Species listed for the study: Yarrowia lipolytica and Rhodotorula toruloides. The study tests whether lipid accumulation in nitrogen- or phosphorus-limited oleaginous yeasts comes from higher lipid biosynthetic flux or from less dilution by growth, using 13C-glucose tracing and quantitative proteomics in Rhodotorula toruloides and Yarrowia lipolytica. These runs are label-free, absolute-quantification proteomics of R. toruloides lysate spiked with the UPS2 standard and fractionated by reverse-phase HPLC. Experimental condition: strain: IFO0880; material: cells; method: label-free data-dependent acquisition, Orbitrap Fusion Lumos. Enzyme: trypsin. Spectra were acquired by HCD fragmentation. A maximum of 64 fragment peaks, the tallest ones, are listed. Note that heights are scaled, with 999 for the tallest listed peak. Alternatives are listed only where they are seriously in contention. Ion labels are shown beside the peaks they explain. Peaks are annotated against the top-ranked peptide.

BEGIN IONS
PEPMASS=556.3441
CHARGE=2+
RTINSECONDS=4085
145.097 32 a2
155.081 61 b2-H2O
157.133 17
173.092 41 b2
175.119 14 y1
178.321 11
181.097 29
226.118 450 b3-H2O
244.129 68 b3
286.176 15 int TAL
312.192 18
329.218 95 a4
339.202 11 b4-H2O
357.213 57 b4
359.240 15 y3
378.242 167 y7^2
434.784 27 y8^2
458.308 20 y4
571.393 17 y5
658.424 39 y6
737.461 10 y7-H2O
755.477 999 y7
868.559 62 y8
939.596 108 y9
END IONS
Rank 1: ATALPSLVLAR
Posterior probability: 0.99
Other candidates: nothing close
Mass error: -2.2 ppm
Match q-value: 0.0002
Peptide ends: one end was not made by the enzyme